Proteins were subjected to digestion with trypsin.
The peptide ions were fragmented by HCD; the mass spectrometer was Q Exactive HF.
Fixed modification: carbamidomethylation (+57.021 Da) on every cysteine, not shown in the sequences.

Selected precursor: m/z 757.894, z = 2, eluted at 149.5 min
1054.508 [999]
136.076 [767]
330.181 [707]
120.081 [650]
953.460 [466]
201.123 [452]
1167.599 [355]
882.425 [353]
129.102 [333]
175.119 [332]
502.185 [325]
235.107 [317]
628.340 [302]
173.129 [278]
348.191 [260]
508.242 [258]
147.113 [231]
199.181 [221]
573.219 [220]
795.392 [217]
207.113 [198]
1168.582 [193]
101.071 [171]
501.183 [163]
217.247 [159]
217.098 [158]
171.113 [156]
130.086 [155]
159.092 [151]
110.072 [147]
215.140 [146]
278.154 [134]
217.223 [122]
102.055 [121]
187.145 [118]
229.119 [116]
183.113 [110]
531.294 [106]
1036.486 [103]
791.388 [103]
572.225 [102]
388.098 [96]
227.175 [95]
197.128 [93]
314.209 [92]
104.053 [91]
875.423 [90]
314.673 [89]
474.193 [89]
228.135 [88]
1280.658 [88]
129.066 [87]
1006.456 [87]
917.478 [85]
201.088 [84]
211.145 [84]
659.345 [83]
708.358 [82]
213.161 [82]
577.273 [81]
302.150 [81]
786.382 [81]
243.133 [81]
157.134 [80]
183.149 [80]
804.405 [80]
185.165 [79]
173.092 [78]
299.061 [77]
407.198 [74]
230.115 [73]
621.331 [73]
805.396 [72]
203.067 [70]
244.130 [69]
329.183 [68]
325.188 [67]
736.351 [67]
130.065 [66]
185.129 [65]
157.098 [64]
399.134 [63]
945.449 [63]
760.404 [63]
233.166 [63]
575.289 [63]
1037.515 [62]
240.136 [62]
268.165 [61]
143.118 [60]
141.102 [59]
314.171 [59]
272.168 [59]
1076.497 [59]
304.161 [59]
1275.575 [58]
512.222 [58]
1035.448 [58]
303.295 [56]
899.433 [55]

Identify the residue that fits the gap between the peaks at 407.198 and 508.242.
It works out to 101.044, which fits threonine (T) (residue mass 101.048).

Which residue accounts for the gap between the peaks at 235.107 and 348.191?
The difference is 113.084, which corresponds to leucine or isoleucine (L/I), residue mass 113.084.

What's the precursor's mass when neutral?
Multiplying (m/z − 1.00728) by 2 gives a neutral mass of 1513.773 Da.

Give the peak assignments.
y1: 147.113
y2: 278.154
y3: 407.198
y4: 508.242
y5: 621.331
y6: 708.358
y7: 795.392
y8: 882.425
y9: 953.460
y10: 1054.508
y11: 1167.599
b2: 235.107
b3: 348.191
y1-H2O: 129.102
y1-NH3: 130.086
y10-H2O: 1036.486
y11-H2O 2+: 575.289
b2-H2O: 217.098
b3-H2O: 330.181
a2: 207.113
internal SLL: 314.209
imm. E: 102.055
imm. M: 104.053
imm. F: 120.081

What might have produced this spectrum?
#1 FSLLTASSSITEMK 99%

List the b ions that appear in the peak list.
b2 and b3.

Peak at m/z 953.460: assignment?
mz=953.460; ion=y9; description=the last 9 residues (ASSSITEMK), charge 1+